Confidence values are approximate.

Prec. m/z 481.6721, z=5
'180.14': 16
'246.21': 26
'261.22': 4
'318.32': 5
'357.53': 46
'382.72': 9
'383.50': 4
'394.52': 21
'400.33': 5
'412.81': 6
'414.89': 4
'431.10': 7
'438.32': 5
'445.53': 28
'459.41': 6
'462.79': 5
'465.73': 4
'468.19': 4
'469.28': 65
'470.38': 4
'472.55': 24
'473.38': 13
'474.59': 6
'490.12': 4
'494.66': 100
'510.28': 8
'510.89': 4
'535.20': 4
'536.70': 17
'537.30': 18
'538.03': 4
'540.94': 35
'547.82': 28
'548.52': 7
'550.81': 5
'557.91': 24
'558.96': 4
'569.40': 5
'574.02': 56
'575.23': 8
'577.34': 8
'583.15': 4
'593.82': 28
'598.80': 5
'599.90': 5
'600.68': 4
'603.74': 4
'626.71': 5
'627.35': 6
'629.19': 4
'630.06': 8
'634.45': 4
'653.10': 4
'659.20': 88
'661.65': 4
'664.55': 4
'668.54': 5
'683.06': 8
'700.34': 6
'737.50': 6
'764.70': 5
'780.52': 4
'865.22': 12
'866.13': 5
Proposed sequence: IM(ox)GIPVHISIEEIKKPELDAR
Match probability: 0.99
Modified residues: oxidation on M2
Calculated monoisotopic mass: 2403.3196 Da
Matched intensity: 21%
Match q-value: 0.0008
Observed mass: 2403.324 Da
Residues the ladder does not order: I1-M2, G3-I4, P5-V6, I8-I10, I13-K15, P16-D19, A20-R21
Interpreted peaks: {"y(2)": 246.21, "b(2)": 261.22, "b(7) 2+": 382.72, "b(4)": 431.10, "y(14) 3+": 547.82, "y(10) 2+": 599.90, "b(6)": 627.35, "y(17) 3+ or b(12)-H2O 2+": 659.20, "y(11) 2+": 664.55, "b(12) 2+": 668.54, "y(6)": 700.34}

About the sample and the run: Species in the dataset: Bathymodiolus thermophilus and Bathymodiolus azoricus. The sample: material: gill tissue. For digestion, trypsin was used. The fragment scans are low resolution (about ±0.5 m/z).